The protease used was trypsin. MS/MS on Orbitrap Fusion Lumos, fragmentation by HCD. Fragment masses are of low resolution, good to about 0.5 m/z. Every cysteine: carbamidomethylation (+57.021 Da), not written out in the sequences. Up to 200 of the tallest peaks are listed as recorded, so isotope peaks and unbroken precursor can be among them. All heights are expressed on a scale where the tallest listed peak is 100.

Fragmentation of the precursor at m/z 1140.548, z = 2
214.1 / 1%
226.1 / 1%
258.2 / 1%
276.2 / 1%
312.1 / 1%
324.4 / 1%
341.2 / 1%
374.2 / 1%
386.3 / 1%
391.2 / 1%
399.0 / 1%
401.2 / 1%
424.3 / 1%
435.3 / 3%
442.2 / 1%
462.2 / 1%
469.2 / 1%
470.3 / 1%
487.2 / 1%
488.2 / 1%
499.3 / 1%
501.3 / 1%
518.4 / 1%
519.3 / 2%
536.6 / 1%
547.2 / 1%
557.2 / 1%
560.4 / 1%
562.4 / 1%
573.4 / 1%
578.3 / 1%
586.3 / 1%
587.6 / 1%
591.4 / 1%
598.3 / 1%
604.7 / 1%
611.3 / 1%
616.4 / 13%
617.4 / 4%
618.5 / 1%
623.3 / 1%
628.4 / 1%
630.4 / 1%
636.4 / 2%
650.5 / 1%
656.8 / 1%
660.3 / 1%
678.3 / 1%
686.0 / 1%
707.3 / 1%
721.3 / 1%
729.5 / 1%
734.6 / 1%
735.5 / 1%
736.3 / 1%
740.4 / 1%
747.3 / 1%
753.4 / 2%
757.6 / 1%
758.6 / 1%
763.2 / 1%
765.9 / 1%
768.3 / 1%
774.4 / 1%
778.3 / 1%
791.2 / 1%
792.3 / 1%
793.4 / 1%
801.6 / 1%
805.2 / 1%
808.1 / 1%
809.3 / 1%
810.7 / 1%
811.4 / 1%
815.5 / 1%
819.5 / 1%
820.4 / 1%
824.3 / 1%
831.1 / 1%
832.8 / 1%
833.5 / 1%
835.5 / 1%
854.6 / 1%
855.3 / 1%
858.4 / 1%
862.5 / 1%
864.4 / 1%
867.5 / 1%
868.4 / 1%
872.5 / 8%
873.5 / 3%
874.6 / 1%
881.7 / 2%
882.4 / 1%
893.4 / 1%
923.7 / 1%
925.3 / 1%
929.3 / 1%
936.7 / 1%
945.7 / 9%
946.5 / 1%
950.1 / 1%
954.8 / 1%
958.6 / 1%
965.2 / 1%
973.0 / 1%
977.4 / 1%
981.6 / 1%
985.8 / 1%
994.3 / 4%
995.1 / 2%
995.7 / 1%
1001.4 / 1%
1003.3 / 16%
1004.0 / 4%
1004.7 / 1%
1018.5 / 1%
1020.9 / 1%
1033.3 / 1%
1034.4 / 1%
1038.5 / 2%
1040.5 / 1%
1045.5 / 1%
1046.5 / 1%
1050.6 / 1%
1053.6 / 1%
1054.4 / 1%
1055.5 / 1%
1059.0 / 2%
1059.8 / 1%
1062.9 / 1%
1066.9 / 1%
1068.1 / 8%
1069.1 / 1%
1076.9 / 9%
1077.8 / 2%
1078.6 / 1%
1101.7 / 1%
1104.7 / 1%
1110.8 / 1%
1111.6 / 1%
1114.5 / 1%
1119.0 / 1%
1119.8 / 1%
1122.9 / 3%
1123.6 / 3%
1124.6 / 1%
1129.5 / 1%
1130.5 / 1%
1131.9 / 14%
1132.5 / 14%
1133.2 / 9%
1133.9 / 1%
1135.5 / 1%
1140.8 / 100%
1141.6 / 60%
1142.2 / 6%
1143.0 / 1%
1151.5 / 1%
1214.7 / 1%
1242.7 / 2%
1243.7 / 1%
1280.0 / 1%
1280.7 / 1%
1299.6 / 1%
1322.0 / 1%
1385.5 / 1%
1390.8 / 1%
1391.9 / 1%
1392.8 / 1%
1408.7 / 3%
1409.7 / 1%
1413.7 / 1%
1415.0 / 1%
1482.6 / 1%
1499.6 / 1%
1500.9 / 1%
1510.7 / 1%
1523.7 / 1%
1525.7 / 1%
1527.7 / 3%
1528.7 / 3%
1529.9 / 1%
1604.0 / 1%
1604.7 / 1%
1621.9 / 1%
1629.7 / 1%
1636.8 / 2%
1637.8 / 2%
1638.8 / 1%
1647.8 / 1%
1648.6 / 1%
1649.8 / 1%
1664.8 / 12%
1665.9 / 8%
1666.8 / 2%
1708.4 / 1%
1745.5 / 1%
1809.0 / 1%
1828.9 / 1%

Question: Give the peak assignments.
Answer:
  258.2 y2-H2O
  276.2 y2
  374.2 y3-NH3
  386.3 b4
  391.2 y3
  499.3 b5
  501.3 y4-H2O
  519.3 y4
  611.3 b6-NH3
  616.4 y5
  617.4 y5 iso1
  628.4 b6
  729.5 a7
  740.4 b7-NH3
  753.4 y6
  855.3 b8-NH3
  867.5 y7
  872.5 b8
  873.5 b8 iso1
  881.7 b16++
  945.7 b17++
  1001.4 b9
  1003.3 b18++
  1038.5 y9
  1053.6 y19-H2O++
  1129.5 b10
  1130.5 b10 iso1
  1131.9 parent-H2O++
  1242.7 b11
  1243.7 b11 iso1
  1299.6 b12
  1390.8 y12-H2O
  1391.9 y12-H2O iso1
  1408.7 y12
  1409.7 y12 iso1
  1413.7 b13
  1510.7 b14-NH3
  1523.7 y13
  1527.7 b14
  1528.7 b14 iso1
  1636.8 a15
  1647.8 b15-NH3
  1648.6 b15-NH3 iso1
  1664.8 b15
  1665.9 b15 iso1

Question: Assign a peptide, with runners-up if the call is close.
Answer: RGTALEEDEQLGNNHPKDEK, firm, 99%

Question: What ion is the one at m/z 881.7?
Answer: For m/z 881.7, the assignment is b16++: the first 16 residues (RGTALEEDEQLGNNHP), charge 2+.

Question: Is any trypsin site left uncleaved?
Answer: The count is 2, after R1 and K17.